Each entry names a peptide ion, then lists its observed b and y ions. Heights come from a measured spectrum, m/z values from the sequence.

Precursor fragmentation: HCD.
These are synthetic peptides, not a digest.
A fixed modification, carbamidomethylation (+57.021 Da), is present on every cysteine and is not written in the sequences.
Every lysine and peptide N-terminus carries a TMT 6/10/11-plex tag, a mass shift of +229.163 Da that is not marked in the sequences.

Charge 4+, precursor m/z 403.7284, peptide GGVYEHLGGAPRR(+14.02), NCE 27
189.135  10 y1
293.175  56 y8(3+)
314.188  61 y6(2+)
336.190  9 y9(3+)
344.213  13 b2
370.730  100 y7(2+)
390.544  13 y10(3+)
436.727  32 b6(2+)
439.259  70 y8(2+)
443.282  53 b3
503.781  34 y9(2+)
550.290  7 b9(2+)
585.312  15 y10(2+)
585.809  10 b10(2+)
606.345  35 b4
627.369  5 y6
735.387  44 b5

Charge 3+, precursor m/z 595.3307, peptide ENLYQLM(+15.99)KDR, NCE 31
175.119  100 y1
290.146  3 y2
324.206  7 y3(2+)
359.213  12 b1
397.723  2 y4(2+)
454.265  3 y5(2+)
473.256  9 b2
518.295  2 y6(2+)
586.340  33 b3
599.826  3 y7(2+)
647.404  2 y3
656.368  2 y8(2+)
747.923  3 b8(2+)
749.403  19 b4
805.437  50 b9(2+)
877.462  16 b5
907.523  1 y5
990.546  4 b6

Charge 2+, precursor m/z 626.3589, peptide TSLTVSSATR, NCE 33
175.119  100 y1
276.167  9 y2
331.218  59 b1
347.204  7 y3
418.250  31 b2
434.236  11 y4
521.268  19 y5
531.334  38 b3
620.336  22 y6
632.382  58 b4
721.384  40 y7
731.450  43 b5
818.482  33 b6
834.468  22 y8
905.514  24 b7
921.500  65 y9
976.551  23 b8
1077.599  29 b9